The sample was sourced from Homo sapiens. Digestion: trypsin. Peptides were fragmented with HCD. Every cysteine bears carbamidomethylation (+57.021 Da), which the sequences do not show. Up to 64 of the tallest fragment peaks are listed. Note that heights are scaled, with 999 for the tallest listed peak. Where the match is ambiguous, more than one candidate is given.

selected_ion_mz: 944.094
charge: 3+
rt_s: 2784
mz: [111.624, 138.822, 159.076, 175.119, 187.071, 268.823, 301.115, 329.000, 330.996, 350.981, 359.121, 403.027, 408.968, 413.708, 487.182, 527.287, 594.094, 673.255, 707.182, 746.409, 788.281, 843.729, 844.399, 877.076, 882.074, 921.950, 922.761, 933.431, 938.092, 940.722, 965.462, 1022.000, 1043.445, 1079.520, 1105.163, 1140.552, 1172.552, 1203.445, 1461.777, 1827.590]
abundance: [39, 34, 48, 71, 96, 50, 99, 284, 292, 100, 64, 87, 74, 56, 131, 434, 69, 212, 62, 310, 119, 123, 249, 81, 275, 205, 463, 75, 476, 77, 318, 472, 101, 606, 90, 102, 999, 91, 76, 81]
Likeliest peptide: GEDGQWDLSNYHLM[+15.9949]DLGHPHHSIR, highly likely
Elemental formula: C122H176N38O39S
Bonds covered: 11 of 23
Species: Homo sapiens
Neutral mass: 2829.260 Da
Residues the ladder does not order: G1-E2, N10-D15, L16-H18, P19-I23
Ions assigned:
175.12  y1
746.41  y6
527.29  y9 2+
921.95  y15 2+
965.46  y16 2+
1022.00  y17 2+
1079.52  y18 2+
1172.55  y19 2+
843.73  y21 3+
882.07  y22 3+
187.07  b2
359.12  b4
487.18  b5
673.26  b6
788.28  b7
1140.55  y19-CH4SO 2+
159.08  a2
922.76  parent-CH4SO 3+
938.09  parent-H2O 3+
301.12  int DGQ